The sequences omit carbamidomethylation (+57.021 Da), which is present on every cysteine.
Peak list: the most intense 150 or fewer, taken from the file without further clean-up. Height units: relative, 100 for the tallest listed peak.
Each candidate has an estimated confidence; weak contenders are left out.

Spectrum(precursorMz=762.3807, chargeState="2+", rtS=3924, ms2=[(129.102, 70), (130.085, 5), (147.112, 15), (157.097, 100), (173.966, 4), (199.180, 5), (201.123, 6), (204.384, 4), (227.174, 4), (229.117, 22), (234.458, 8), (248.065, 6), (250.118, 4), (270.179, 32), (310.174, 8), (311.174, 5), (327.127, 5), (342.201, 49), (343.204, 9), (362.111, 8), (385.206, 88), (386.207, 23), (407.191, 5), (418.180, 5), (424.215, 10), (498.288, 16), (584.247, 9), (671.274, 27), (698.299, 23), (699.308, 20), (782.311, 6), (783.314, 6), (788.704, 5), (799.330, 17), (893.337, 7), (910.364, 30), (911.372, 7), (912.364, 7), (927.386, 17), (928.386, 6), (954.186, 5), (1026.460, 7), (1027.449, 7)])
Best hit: [+43.0058]-LLDLVQQSCNYK (99%)
PTMs: carbamylation on the N-terminus | Precursor mass error: +1.2 ppm | Explained intensity: 83% | Cleavages seen: 11 of 11 | Measured neutral mass: 1522.747 Da | Stretches of unproven order: none
Labelled peaks:
mz,ion
147.11,y1
310.17,y2
424.22,y3
584.25,y4
671.27,y5
799.33,y6
927.39,y7
1026.46,y8
157.10,b1
270.18,b2
385.21,b3
498.29,b4
130.09,y1-NH3
407.19,y3-NH3
782.31,y6-NH3
910.36,y7-NH3
129.10,a1
201.12,int. LD-CO
229.12,int. LD
342.20,int. LDL
362.11,int. SCN
343.20,int. LDL 13C
386.21,b3 13C
783.31,y6-NH3 13C
911.37,y7-NH3 13C
928.39,y7 13C

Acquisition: The sample comes from Homo sapiens. Conditions of this sample: material: lung tissue; clinical group: lung squamous cell carcinoma tumor; method: label-free LC-MS/MS, Q Exactive, basic reversed-phase fractionation; fraction: bRPLC fraction 10. The peptides come from proteins digested with trypsin. MS/MS fragmentation: HCD.